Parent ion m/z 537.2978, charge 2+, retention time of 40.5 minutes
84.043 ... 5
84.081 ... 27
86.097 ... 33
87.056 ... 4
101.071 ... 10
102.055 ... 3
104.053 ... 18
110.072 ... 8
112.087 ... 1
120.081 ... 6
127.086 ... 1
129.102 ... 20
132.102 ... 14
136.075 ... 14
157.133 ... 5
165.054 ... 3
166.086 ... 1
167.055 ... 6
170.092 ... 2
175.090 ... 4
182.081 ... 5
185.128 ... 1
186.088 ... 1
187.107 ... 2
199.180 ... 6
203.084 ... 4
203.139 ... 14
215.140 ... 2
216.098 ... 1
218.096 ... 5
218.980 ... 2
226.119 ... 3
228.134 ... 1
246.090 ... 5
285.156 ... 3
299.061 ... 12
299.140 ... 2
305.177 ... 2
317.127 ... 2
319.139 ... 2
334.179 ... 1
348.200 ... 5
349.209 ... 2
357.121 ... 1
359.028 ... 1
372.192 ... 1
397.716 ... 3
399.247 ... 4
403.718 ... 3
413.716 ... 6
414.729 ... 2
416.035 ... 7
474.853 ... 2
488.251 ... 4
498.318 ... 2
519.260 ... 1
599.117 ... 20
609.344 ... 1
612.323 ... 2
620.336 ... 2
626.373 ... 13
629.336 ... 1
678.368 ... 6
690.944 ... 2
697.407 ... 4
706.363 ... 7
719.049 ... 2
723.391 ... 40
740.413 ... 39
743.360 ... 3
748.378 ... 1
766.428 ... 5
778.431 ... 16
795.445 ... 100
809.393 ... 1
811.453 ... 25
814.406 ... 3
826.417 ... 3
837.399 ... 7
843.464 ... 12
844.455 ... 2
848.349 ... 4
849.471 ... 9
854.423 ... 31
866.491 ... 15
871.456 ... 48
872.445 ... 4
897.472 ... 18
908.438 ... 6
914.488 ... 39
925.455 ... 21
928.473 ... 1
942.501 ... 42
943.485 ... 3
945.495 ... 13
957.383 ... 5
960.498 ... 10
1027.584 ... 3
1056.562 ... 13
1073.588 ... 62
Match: KNRVQNMAL (confident)
Modifications: none
Formula: C44H80N16O13S
Theoretical neutral mass: 1072.5811 Da
Precursor mass error: -0.1 ppm
Intensity explained: 46%
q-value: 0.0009
From protein: Translocon-associated protein subunit delta (SSR4, P51571)
Position in protein: 58-66
Protein's organism: Homo sapiens
Observed mass: 1072.581 Da
Residues whose order the peaks leave open: N2-R3
Fragment assignments: {"Q-NH3 immonium": 84.043, "K-NH3 immonium": 84.081, "L/I immonium": 86.097, "N immonium": 87.056, "Q immonium": 101.071, "M immonium": 104.053, "R-NH3 immonium": 112.087, "y1": 132.102, "y2-H2O": 185.128, "y2": 203.139, "b2-NH3": 226.119, "b5-NH3++": 305.177, "internal NMA": 317.127, "y3": 334.179, "b3": 399.247, "b4": 498.318, "b5-NH3": 609.344, "b5": 626.373, "b6-NH3": 723.391, "b6": 740.413, "a7": 843.464, "b7-NH3": 854.423, "b7": 871.456, "y8-NH3": 928.473, "b8": 942.501, "y8": 945.495, "precursor": 1073.588}

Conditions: The material is from Homo sapiens. Recorded for this sample: extract: MHC class I immunoprecipitated peptides. Protease digestion: not performed. Spectra were acquired on orbitrap.